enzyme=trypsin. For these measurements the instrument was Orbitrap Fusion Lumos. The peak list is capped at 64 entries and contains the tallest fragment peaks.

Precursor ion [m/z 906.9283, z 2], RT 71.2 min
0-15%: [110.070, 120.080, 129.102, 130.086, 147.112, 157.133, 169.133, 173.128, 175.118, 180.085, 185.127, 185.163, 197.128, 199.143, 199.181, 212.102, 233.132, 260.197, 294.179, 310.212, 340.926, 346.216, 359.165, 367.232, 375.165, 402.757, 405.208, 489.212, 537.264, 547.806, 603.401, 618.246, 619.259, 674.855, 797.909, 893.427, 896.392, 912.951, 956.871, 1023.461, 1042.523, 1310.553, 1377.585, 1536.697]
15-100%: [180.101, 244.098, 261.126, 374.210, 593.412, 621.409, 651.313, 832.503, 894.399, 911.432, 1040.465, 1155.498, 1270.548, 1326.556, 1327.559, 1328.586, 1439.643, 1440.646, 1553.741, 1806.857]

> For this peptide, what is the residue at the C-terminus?
Lysine [K].

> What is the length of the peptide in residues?
It contains 15 residues.

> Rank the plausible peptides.
LM(+15.99)ILGNDEPYNNEFK (very high)

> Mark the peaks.
y(1) 147.112, y(2) 294.179, y(4) 537.264, y(5) 651.313, y(7) 911.432, y(8) 1040.465, y(9) 1155.498, y(11) 1326.556, y(12) 1439.643, b(2) 261.126, b(3) 374.210, y(1)-H2O 129.102, y(1)-NH3 130.086, y(3)-H2O 405.208, y(7)-NH3 894.399, b(2)-CH4SO 197.128, b(3)-CH4SO 310.212, a(2) 233.132, a(3) 346.216, int(PYN) 375.165, int(PYNN) 489.212, int(PYNNE) 618.246, imm F 120.080, y(11) 13C 1327.559, y(12) 13C 1440.646